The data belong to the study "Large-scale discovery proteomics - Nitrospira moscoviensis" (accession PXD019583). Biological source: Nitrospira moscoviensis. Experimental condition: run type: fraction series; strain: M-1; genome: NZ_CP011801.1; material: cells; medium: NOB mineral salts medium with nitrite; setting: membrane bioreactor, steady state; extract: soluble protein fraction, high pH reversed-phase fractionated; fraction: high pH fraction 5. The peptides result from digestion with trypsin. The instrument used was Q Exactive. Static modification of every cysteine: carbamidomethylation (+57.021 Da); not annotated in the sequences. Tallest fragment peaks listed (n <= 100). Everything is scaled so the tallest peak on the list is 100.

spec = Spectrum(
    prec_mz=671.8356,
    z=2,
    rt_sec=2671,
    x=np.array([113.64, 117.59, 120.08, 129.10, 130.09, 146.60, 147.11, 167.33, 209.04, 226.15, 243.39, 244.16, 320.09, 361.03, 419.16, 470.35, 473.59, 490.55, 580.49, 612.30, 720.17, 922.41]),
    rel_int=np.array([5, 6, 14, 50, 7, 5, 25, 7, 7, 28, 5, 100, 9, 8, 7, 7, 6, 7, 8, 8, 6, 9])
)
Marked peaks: [(120.08, "immonium F"), (129.10, "y1-18"), (130.09, "y1-17"), (147.11, "y1"), (226.15, "y2-18"), (244.16, "y2"), (320.09, "b3"), (419.16, "b4"), (612.30, "b6-64")]
Rank 1: M(+15.99)GDVKEYFIPK
ID confidence: 90%
Modifications: oxidation on M1
Elemental formula: C62H95N13O18S
Mass error: -5.4 ppm
Explained intensity: 74%
Bond coverage: 4 of 10
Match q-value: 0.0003
Precursor neutral mass: 1341.657 Da
Residues whose order the peaks leave open: M1-D3, K5-I9